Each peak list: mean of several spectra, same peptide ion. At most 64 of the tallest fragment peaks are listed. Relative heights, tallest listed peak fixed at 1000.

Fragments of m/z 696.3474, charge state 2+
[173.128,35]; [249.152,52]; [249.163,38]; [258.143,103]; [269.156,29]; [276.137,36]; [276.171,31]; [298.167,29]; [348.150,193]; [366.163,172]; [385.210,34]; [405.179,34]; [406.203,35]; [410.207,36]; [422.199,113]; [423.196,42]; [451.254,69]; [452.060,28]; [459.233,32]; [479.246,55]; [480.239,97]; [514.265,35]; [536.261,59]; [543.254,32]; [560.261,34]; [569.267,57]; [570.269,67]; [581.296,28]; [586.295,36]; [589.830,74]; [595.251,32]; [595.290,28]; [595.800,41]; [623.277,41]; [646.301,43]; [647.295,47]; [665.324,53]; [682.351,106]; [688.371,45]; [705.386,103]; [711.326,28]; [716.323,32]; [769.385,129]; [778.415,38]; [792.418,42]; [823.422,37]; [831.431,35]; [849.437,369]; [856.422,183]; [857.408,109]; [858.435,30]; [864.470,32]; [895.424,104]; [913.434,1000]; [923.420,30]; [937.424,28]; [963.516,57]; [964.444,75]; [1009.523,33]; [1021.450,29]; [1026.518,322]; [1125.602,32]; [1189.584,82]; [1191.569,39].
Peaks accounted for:
  422.199 y3+
  569.267 y4+
  682.351 y5+
  769.385 y6+
  856.422 y7+
  913.434 y8+
  1026.518 y9+
  1189.584 y10+
  595.290 y10++
  366.163 b3+
  479.246 b4+
  536.261 b5+
  823.422 b8+
  258.143 y2-NH3+
  405.179 y3-NH3+
  665.324 y5-NH3+
  705.386 y6-CH4SO+
  792.418 y7-CH4SO+
  849.437 y8-CH4SO+
  895.424 y8-H2O+
  586.295 y10-H2O++
  348.150 b3-H2O+
  451.254 a4+
  423.196 y3+ isotope
  595.800 y10++ isotope
Proposed sequence: TTYLGSSLFM[Oxidation]QK
Probability: 99%
Modifications: oxidation on M10
Molecular formula: C62H98N14O20S
Explained intensity: 69%
Bond coverage: 8 of 11
Order taken from the database: M10-K12

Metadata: The specimen is from Zea mays. Fragmented by CID.